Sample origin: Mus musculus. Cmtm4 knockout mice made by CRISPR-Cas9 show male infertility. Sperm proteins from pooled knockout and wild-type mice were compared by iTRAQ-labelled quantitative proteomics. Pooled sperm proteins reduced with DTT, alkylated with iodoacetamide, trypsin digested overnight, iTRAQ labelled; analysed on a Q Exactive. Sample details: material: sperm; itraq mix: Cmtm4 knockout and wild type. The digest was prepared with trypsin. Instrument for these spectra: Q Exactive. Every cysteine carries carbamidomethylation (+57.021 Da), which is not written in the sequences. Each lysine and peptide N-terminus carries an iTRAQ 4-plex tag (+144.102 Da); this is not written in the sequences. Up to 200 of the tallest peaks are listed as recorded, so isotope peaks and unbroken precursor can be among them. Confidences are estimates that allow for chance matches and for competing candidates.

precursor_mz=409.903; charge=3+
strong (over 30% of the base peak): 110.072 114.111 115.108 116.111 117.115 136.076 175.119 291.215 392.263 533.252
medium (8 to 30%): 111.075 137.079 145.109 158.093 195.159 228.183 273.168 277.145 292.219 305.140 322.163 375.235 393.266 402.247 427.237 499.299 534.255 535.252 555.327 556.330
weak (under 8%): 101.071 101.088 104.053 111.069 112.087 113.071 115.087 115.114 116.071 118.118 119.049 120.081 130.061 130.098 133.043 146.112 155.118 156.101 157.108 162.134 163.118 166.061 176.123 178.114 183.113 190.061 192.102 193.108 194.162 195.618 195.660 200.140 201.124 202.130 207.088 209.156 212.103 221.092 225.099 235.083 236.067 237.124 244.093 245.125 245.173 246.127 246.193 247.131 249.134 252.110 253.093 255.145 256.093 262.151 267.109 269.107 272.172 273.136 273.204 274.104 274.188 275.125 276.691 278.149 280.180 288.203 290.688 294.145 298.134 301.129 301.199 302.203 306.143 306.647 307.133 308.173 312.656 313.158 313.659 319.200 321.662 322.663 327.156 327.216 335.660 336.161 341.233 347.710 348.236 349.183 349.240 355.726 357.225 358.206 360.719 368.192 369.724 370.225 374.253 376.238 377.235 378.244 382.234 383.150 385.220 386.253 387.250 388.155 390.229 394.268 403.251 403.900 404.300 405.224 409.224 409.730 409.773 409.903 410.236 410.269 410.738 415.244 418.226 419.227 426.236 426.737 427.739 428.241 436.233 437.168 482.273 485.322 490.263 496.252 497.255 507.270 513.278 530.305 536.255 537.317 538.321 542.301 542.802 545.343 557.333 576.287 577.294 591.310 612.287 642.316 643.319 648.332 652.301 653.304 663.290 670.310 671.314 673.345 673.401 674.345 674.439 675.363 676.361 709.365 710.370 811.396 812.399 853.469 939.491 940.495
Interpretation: KYGTDLSR (confidence 99%)
Chemical formula: C48[13C]6H90N14[15N]2O16 | Calculated monoisotopic mass: 1226.6863 Da | Bond coverage: 7 of 7 | From protein: Sodium/potassium-transporting ATPase subunit alpha-1 (Atp1a1, Q8VDN2) | Position in protein: 54-61 | Neutral mass: 1226.687 Da | Residues whose order the peaks leave open: none
Fragment annotation: 175.119 is y1+; 262.151 is y2+; 375.235 is y3+; 490.263 is y4+; 591.310 is y5+; 648.332 is y6+; 811.396 is y7+; 209.156 is b1++; 290.688 is b2++; 319.200 is b3++; 369.724 is b4++; 853.469 is b5+; 427.237 is b5++; 157.108 is y1-H2O+; 158.093 is y1-NH3+; 245.125 is y2-NH3+; 357.225 is y3-H2O+; 358.206 is y3-NH3+; 237.124 is y4-NH3++; 360.719 is b4-H2O++; 403.900 is prec-H2O+++; 409.903 is prec+++; 256.093 is internal GTD-H2O; 274.104 is internal GTD; 437.168 is internal YGTD; 112.087 is imm R-NH3; 136.076 is imm Y; 145.109 is tag ion; 114.111 is reporter; 115.108 is reporter; 115.114 is reporter; 116.111 is reporter; 117.115 is reporter; 118.118 is reporter 13C; 137.079 is imm Y 13C; 146.112 is tag ion 13C; 176.123 is y1+ 13C; 370.225 is b4++ 13C; 376.238 is y3+ 13C; 410.236 is prec+++ 13C; 427.739 is b5++ 13C; 428.241 is b5++ 13C2; 812.399 is y7+ 13C